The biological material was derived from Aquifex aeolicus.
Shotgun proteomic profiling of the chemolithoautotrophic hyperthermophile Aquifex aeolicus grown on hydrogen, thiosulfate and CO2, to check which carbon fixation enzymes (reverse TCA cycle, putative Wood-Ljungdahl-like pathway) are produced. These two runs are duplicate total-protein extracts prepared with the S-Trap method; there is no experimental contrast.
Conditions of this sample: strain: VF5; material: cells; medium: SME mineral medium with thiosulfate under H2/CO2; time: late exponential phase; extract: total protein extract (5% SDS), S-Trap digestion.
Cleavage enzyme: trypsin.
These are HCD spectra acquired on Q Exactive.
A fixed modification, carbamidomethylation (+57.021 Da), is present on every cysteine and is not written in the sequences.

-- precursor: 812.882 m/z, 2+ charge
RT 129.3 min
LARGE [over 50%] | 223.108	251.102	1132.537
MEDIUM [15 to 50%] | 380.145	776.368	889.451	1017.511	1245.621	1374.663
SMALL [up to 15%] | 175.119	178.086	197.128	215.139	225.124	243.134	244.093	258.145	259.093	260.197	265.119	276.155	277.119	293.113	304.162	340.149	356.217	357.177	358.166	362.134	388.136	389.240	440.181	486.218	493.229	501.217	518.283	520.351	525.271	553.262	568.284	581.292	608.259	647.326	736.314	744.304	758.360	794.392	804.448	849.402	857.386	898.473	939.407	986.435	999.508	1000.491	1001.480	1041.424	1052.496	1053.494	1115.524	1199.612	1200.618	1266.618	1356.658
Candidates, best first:
1. SYEIDQIEEELEK (near certain, 99%)
Molecular formula: C70H109N15O29 | Calculated monoisotopic mass: 1623.7516 Da | Bond coverage: 10 of 12 | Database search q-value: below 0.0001 | Taxon: Aquifex aeolicus | Precursor neutral mass: 1623.749 Da | Residues whose order the peaks leave open: S1-Y2, E12-K13
Peak annotations: 215.139 [int. EI-28] | 223.108 [a2] | 225.124 [int. EI-18] | 243.134 [int. EI] | 244.093 [int. DQ] | 251.102 [b2] | 258.145 [y2-18] | 259.093 [int. EE] | 265.119 [int. YE-28] | 276.155 [y2] | 293.113 [int. YE] | 357.177 [int. IDQ] | 362.134 [b3-18] | 380.145 [b3] | 388.136 [int. EEE] | 389.240 [y3] | 486.218 [int. EIDQ] | 493.229 [b4] | 501.217 [int. IEEE] | 518.283 [y4] | 608.259 [b5] | 647.326 [y5] | 736.314 [b6] | 758.360 [y6-18] | 776.368 [y6] | 849.402 [b7] | 889.451 [y7] | 999.508 [y8-18] | 1000.491 [y8-17] | 1017.511 [y8] | 1132.537 [y9] | 1245.621 [y10] | 1356.658 [y11-18] | 1374.663 [y11]